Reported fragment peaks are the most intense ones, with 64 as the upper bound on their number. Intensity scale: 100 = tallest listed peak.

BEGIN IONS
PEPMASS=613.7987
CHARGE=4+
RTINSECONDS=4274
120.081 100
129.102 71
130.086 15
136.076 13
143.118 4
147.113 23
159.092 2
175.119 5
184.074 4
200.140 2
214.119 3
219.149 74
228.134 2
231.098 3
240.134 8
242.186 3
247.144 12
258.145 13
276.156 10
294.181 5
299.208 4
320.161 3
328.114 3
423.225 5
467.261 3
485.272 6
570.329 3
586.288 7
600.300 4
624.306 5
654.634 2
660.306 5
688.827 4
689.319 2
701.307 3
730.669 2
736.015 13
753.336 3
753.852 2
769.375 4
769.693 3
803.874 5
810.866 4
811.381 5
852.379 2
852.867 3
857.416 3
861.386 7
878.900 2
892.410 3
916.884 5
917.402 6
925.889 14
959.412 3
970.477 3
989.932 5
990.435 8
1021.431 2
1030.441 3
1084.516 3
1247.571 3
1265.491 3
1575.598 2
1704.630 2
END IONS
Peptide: FVGGIKEDTEEYNLRDYFEK - 0.99
PTMs: none | Theoretical neutral mass: 2451.1594 Da | Cleavages seen: 12 of 19 | Organism: Homo sapiens | Measured neutral mass: 2451.166 Da | Stretches of unproven order: F1-V2, G3-I5, K6-E7, T9-E10, Y12-L14
Peaks accounted for: 147.11 is y1; 276.16 is y2; 423.23 is y3; 586.29 is y4; 701.31 is y5; 857.42 is y6; 624.31 is y9(2+); 688.83 is y10(2+); 803.87 is y12(2+); 861.39 is y13(2+); 660.31 is y15(3+); 736.02 is y18(3+); 247.14 is b2; 129.10 is y1-18; 130.09 is y1-17; 258.15 is y2-18; 852.38 is y13-18(2+); 852.87 is y13-17(2+); 917.40 is y14-17(2+); 219.15 is a2; 200.14 is internal-NL-28; 214.12 is internal-VGG; 228.13 is internal-NL; 231.10 is internal-TE; 242.19 is internal-IK; 299.21 is internal-GIK; 120.08 is F immonium; 136.08 is Y immonium

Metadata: Organism: Homo sapiens. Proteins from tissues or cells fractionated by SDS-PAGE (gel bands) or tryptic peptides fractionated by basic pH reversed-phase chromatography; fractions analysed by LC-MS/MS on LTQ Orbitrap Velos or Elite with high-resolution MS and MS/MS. Conditions of this sample: clinical group: histologically normal; time: fetal; material: liver; extract: basic reversed-phase peptide fractionation; method: basic reversed-phase fractionation, LTQ Orbitrap Elite; fraction: 16. The experiment used HCD for fragmentation.